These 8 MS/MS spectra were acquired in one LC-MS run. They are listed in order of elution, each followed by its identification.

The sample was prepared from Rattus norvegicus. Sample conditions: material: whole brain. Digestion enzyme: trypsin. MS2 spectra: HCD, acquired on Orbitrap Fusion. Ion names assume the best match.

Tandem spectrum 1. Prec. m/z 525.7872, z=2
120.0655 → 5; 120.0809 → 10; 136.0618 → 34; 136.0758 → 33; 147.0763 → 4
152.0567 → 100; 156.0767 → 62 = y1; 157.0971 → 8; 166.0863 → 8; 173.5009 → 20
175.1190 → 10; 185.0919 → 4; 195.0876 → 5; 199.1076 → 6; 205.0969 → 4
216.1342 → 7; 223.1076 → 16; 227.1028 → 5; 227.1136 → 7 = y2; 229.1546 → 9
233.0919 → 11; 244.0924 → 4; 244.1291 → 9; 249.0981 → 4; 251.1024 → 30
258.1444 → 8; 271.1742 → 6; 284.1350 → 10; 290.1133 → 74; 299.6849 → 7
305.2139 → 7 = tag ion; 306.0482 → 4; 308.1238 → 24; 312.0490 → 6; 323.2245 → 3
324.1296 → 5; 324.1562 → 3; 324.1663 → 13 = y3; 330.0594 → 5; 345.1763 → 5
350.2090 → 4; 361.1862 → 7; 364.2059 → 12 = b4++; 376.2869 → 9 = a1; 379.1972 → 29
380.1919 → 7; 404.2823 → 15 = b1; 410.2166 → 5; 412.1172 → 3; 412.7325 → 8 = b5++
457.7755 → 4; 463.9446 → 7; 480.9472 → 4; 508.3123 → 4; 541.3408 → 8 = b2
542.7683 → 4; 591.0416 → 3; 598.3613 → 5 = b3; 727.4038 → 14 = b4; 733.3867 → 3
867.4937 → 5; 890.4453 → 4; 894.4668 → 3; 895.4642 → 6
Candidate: [TMTpro]-VHGEPAH
Confidence: secure, 99%
Modifications: a TMTpro tag on the N-terminus; Error: +1.9 ppm; Protein: Similar to SUN2 (Predicted), isoform CRA_a (Sun2, A6HST7)

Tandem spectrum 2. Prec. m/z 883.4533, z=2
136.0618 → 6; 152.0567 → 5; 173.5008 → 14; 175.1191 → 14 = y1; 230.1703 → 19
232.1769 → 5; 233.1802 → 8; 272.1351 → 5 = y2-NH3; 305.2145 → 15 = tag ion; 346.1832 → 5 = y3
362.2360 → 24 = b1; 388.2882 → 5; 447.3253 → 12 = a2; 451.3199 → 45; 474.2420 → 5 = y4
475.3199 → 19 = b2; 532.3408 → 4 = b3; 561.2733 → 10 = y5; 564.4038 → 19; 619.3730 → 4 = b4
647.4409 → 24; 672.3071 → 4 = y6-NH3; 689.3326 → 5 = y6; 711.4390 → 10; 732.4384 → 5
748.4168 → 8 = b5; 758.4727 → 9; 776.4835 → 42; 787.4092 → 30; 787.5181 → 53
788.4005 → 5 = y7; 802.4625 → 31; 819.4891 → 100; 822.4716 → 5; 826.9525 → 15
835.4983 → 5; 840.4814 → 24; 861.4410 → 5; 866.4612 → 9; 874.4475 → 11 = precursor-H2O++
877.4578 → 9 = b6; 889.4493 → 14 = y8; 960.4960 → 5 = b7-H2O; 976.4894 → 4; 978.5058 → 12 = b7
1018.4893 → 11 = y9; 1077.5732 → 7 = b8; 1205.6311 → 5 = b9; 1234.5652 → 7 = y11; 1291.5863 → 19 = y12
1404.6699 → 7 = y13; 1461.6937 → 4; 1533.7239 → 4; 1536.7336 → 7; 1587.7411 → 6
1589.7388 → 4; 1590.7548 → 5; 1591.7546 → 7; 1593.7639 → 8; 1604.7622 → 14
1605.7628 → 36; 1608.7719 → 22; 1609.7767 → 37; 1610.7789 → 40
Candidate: [TMTpro]-GIGSEETVQSQGNR
Confidence: secure, 99%
Modifications: a TMTpro tag on the N-terminus; Error: -0.4 ppm; Protein: HECT-type E3 ubiquitin transferase (Hecw1, A6K9C4)

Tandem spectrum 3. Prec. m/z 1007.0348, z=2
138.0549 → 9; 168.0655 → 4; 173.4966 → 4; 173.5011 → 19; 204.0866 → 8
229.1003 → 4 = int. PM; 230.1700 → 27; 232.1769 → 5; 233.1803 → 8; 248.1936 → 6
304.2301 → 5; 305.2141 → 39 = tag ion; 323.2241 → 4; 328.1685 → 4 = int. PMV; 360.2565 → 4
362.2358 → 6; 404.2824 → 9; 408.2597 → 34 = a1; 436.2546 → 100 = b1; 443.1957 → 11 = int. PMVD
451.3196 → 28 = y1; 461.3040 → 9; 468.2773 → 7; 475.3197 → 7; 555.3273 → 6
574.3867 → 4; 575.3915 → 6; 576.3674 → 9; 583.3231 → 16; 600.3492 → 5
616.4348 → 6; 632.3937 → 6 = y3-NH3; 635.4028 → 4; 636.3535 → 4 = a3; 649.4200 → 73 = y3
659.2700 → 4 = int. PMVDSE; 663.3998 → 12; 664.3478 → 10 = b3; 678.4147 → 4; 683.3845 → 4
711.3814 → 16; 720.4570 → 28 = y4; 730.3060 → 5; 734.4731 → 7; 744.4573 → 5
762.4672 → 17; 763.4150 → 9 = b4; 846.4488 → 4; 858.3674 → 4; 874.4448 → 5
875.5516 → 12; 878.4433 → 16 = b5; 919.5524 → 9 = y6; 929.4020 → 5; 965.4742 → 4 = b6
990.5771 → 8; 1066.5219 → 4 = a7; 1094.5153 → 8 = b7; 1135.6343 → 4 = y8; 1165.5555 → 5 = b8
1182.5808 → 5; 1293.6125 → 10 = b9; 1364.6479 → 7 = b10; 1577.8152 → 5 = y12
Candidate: [TMTpro]-MPMVDSEAQAPTK[TMTpro]
Confidence: secure, 99%
Modifications: a TMTpro tag on the N-terminus and a TMTpro tag on K13; Error: -0.9 ppm; Protein: Muscarinic acetylcholine receptor M1 (Chrm1, P08482)

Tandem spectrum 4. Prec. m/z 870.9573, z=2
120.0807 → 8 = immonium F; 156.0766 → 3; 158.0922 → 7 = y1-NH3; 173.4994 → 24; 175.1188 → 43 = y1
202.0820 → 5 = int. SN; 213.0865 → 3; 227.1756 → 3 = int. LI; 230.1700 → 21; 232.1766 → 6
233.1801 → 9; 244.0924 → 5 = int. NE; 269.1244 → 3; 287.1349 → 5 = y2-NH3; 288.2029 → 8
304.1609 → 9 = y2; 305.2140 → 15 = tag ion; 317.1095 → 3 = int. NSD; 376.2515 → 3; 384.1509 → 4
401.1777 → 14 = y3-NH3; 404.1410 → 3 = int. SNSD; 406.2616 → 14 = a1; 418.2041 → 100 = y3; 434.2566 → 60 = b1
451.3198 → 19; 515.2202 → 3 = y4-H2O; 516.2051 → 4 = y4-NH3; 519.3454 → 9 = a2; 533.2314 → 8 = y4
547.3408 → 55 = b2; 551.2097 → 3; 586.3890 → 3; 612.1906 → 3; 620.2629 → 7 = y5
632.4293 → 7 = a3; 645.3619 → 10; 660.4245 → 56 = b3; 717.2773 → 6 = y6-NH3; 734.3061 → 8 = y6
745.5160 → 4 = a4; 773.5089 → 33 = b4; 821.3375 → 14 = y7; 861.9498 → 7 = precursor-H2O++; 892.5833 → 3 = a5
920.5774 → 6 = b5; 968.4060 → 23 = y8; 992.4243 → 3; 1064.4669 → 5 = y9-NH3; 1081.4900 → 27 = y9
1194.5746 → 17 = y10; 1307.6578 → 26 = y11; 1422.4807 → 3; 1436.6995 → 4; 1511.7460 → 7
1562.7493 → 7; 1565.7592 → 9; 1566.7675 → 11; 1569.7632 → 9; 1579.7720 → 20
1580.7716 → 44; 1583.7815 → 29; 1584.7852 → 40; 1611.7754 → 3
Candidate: [TMTpro]-ELILFSNSDNER
Confidence: secure, 99%
Modifications: a TMTpro tag on the N-terminus; Error: -0.8 ppm

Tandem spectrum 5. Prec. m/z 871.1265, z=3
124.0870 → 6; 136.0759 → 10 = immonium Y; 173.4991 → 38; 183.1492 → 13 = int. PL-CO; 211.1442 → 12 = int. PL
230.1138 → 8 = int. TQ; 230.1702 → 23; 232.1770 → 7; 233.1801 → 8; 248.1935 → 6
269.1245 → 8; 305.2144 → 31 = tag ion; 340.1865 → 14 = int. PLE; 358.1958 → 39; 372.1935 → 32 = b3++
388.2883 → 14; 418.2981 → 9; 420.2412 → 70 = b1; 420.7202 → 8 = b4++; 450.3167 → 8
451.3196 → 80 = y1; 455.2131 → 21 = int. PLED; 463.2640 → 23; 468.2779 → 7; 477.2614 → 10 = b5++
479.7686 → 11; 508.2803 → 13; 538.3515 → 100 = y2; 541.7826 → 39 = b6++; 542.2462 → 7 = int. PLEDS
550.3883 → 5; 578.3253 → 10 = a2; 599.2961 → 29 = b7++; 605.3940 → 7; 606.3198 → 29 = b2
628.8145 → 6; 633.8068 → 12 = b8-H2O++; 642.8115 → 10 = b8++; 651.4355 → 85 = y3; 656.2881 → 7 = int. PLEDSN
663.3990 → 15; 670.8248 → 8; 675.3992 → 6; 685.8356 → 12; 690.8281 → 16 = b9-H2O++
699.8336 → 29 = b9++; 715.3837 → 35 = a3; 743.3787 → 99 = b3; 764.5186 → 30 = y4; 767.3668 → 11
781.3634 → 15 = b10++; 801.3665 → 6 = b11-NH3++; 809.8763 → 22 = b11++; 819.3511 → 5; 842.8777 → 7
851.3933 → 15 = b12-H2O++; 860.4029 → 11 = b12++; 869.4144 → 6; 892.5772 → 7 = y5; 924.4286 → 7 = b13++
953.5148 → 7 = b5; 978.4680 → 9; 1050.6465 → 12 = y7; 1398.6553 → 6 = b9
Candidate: [TMTpro]-DWHPLEDSNYGTQIISK[TMTpro]
Confidence: secure, 99%
Modifications: a TMTpro tag on the N-terminus and a TMTpro tag on K17; Error: +0.1 ppm; Protein: Tuftelin-interacting protein 11 (Tfip11, Q5U2Y6)

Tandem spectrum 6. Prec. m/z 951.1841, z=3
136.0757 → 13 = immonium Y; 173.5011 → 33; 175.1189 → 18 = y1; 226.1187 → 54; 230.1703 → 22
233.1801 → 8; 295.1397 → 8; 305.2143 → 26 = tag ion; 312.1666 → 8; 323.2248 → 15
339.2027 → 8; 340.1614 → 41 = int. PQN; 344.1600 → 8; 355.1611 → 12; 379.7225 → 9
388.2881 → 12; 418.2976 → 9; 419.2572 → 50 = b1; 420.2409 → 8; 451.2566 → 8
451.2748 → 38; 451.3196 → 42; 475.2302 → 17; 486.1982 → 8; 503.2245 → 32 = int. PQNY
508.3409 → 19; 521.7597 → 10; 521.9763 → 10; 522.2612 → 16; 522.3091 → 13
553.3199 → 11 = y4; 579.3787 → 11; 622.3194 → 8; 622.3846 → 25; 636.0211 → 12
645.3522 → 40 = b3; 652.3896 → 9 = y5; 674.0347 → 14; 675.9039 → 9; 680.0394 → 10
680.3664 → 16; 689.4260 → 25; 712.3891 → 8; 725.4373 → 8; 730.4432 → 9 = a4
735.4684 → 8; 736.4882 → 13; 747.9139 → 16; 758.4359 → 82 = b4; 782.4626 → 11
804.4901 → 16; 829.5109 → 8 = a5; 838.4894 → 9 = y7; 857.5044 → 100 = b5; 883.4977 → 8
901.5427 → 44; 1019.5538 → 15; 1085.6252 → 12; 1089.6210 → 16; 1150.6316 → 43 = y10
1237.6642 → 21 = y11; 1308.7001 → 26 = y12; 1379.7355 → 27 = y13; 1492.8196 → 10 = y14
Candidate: [TMTpro]-NPELVPQNYIAASPSQSVVQHLR
Confidence: secure, 99%
Modifications: a TMTpro tag on the N-terminus; Error: -0.3 ppm; Protein: von Willebrand factor A domain-containing protein 8 (Vwa8, A0A0G2K3W1)
Probably co-isolated: [TMTpro]-RLDPDAIPSPQLTELPPQQK[TMTpro], charge 3, m/z 951.21; its peaks: 451.3196 -> y1 | 579.3787 -> y2 | 689.4260 -> b3 | 804.4901 -> y4 | 901.5427 -> y5 | 1085.6252 -> b7

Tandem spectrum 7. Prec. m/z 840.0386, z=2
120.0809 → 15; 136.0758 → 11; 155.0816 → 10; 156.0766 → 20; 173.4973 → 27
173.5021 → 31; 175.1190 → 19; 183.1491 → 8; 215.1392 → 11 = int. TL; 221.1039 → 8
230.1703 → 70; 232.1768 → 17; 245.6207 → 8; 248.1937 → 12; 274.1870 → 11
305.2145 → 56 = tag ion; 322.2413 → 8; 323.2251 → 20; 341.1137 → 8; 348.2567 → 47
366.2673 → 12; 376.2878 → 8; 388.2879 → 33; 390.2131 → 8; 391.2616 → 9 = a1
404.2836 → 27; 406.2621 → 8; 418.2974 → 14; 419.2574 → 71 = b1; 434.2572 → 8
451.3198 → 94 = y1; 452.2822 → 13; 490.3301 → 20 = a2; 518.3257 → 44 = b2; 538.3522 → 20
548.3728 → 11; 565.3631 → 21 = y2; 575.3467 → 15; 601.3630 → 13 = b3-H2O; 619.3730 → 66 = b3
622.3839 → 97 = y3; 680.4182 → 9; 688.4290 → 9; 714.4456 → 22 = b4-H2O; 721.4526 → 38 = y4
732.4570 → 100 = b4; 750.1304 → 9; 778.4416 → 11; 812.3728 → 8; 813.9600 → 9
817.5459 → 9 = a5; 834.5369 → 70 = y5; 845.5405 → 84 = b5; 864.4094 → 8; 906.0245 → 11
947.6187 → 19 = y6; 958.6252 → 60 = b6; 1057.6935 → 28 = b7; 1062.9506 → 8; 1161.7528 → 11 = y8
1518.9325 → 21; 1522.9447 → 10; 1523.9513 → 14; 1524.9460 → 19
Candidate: [TMTpro]-NVTLILVGNK[TMTpro]
Confidence: secure, 99%
Modifications: a TMTpro tag on the N-terminus and a TMTpro tag on K10; Error: -0.7 ppm; Protein: Ras-related and estrogen-regulated growth inhibitor (Rerg, A6IMK1)

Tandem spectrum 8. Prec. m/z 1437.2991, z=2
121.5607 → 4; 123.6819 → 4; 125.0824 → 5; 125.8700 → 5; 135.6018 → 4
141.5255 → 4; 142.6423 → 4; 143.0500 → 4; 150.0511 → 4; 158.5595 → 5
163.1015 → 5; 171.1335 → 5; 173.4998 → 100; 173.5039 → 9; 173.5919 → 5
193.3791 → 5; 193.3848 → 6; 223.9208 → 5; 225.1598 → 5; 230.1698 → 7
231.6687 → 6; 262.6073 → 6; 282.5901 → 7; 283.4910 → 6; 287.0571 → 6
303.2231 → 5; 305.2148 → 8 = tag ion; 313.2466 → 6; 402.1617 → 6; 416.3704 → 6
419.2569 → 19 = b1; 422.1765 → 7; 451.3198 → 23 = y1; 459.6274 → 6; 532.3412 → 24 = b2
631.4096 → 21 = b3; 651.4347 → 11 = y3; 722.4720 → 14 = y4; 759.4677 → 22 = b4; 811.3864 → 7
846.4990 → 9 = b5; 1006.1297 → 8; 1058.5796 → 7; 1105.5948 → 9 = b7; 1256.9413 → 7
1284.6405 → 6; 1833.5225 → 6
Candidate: [TMTpro]-NLVQSMQVLSGVFTDVEASLK[TMTpro]
Confidence: probable, 90%
Modifications: a TMTpro tag on the N-terminus and a TMTpro tag on K21; Error: -1.0 ppm; Protein: Tyrosine-protein phosphatase non-receptor type 23 (Ptpn23, O88902)